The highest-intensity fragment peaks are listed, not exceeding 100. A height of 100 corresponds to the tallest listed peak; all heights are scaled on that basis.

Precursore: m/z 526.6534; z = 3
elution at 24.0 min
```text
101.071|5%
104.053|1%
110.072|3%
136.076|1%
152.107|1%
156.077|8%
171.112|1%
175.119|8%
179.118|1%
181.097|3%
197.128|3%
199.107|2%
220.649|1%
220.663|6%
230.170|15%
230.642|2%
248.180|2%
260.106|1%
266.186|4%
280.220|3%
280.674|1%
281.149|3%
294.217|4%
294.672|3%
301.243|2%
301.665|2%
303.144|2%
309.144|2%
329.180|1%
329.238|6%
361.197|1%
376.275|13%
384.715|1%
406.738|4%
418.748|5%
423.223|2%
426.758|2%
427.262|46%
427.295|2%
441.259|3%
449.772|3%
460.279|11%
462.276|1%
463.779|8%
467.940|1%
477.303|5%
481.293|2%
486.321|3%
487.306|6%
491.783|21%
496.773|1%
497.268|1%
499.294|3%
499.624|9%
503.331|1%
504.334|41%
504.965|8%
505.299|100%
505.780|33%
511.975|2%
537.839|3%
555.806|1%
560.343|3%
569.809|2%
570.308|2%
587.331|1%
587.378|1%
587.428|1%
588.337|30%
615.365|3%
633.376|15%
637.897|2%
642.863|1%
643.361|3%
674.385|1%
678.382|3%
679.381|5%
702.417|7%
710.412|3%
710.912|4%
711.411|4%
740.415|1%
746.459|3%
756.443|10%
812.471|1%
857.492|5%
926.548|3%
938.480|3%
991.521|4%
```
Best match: (+229.16)-K(+229.16)PGYGLVTER
Estimated confidence: 0.90
Other candidates: n/a
Modified residues: a TMT 6/10/11-plex tag on the N-terminus and a TMT 6/10/11-plex tag on K1; Monoisotopic mass: 1576.9343 Da; Matched intensity: 9%; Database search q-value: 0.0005; Protein: Dehydratase (DQK91_08020, A0A6P1ZIX0); Organism: Oceanidesulfovibrio marinus; Neutral mass: 1576.938 Da
Fragment ions: 230.170 (tag ion); 175.119 (y1); 702.417 (b9^2+); 991.521 (y9); 294.217 (b1^2+); 537.839 (b6^2+); 637.897 (b8^2+); 481.293 (b5^2+); 587.378 (b7^2+); 136.076 (imm(Y)); 674.385 (y6); 587.428 (b1); 329.180 (y6-NH3^2+)

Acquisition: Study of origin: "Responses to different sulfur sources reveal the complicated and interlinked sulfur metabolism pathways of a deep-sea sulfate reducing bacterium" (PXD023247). The specimen is from Oceanidesulfovibrio marinus. Conditions of this sample: run type: fraction series; strain: CS1; material: cells. The digest was prepared with trypsin. MS2 spectra: HCD, acquired on Q Exactive Plus.